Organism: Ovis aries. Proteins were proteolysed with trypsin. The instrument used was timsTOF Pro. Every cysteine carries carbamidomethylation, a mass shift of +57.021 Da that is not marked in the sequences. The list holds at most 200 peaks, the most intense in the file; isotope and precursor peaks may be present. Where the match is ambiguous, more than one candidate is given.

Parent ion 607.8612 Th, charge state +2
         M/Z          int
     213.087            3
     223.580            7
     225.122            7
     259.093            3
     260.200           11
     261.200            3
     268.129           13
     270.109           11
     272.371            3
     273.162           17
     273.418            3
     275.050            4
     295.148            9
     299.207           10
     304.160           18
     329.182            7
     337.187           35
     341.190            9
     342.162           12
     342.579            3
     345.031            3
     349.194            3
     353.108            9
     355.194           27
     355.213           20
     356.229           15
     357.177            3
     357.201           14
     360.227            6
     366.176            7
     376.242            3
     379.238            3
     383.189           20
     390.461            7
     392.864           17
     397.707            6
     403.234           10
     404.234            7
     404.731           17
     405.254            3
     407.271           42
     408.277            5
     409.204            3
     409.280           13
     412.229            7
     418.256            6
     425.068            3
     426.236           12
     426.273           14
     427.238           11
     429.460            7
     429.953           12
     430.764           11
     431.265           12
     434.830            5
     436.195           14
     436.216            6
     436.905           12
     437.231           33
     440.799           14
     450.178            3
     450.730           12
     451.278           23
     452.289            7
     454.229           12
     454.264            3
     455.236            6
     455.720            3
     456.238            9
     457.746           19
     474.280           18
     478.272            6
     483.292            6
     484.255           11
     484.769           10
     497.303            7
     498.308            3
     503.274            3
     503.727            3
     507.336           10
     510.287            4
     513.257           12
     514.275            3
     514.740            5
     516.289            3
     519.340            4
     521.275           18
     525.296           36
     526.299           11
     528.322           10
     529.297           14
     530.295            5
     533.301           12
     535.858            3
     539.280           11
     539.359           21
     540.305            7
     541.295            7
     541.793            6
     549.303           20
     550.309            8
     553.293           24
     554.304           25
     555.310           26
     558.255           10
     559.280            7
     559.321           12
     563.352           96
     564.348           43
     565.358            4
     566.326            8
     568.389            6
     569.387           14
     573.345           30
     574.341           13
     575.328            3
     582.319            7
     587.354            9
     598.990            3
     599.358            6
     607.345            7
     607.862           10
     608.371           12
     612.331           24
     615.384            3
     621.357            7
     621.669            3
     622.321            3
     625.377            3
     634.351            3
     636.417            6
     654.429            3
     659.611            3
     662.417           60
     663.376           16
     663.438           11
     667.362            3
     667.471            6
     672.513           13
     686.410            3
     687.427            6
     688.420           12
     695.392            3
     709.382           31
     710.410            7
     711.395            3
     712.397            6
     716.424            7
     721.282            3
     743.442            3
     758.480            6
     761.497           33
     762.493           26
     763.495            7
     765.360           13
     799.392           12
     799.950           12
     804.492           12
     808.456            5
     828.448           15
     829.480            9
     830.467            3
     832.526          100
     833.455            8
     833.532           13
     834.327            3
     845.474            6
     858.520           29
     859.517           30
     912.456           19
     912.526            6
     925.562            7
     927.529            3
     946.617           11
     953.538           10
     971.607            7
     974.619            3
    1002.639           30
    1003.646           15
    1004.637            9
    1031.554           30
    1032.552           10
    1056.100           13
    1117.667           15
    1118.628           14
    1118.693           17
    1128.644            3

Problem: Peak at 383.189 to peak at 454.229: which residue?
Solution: A residue mass of 71.037, that of alanine (A), matches the observed gap of 71.040.

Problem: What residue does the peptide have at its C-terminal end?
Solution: K = lysine.

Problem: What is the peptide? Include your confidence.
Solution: PDGLAVVGVFLK (high, 99%)

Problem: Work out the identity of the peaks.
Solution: 260.200 is y2, 407.271 is y3, 563.352 is y5, 662.417 is y6, 761.497 is y7, 832.526 is y8, 1002.639 is y10, 1117.667 is y11, 213.087 is b2, 270.109 is b3, 383.189 is b4, 454.229 is b5, 553.293 is b6, 709.382 is b8, 808.456 is b9, 436.216 is b5-H2O, 634.351 is b7-H2O, 426.236 is a5, 599.358 is p-NH3(2+), 607.862 is p(2+), 357.177 is int. DGLA, 360.227 is int. VFL, 403.234 is int. VGVF, 261.200 is y2 iso1, 408.277 is y3 iso1, 455.236 is b5 iso1, 762.493 is y7 iso1, 763.495 is y7 iso2, 833.532 is y8 iso1, 1003.646 is y10 iso1

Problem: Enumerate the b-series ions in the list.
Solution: b2, b3, b4, b5, b6, b8 and b9.